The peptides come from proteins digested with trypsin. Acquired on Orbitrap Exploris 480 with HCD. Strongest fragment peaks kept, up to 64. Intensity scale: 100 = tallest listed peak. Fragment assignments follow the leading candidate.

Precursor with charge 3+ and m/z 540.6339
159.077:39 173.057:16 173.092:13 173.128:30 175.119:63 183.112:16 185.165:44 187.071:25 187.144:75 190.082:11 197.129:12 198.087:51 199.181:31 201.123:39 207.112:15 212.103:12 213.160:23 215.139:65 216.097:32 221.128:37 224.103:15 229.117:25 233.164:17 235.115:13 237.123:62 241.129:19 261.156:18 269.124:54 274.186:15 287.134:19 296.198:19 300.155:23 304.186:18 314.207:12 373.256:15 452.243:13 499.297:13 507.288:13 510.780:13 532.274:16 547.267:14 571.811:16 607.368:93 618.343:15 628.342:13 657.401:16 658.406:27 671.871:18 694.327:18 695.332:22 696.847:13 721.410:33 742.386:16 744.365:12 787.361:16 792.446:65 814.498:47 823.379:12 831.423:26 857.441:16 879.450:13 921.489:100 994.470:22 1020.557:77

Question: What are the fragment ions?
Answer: {"y1": 175.12, "y2": 274.19, "y3": 373.26, "y5": 607.37, "y5(2+)": 304.19, "y6": 721.41, "y7": 792.45, "y8": 921.49, "y9": 1020.56, "y9(2+)": 510.78, "b3": 216.10, "b4": 287.13, "y8-H2O(2+)": 452.24, "b3-H2O": 198.09, "b4-H2O": 269.12, "int(VTL-H2O)": 296.20, "int(VEA)": 300.16, "int(VTL)": 314.21}

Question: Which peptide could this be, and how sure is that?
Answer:
#1 GASAVTLVEANPHVVR - 99%

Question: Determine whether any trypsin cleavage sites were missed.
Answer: No.